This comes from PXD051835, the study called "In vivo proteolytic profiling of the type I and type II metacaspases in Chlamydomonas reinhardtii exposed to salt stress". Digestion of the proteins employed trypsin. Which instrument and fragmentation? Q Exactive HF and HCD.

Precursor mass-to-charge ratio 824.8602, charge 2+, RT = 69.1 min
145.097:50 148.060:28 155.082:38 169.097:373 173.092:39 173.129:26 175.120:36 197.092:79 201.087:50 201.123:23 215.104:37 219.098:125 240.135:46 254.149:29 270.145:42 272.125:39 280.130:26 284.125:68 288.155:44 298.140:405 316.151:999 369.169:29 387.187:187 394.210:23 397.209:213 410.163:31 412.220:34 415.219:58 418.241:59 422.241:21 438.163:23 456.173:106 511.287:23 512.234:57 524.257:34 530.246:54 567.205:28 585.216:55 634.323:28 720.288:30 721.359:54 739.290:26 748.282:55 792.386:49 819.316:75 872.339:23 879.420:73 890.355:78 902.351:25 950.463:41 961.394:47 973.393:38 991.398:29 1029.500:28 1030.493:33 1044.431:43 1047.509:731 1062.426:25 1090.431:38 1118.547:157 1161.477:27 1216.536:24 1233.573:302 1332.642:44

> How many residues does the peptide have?
Number of residues: 17.

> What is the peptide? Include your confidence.
TAPADGDEYAAAEAPAE (90%)

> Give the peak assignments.
y3 = 316.15, y3-18 = 298.14, y4 = 387.19, y2 = 219.10, int PADGD = 456.17, int PAD = 284.13, int PADGDE = 585.22, y2-18 = 201.09, a2 = 145.10, int APA = 240.14, b11-18 = 1044.43, b3 = 270.15, b2 = 173.09, int AAE = 272.13, b10-18 = 973.39, b2-18 = 155.08, b10 = 991.40, y1 = 148.06, b8-18 = 739.29, b9-18 = 902.35

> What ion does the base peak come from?
m/z 316.151 = y3; the last 3 residues (PAE), charge 1+.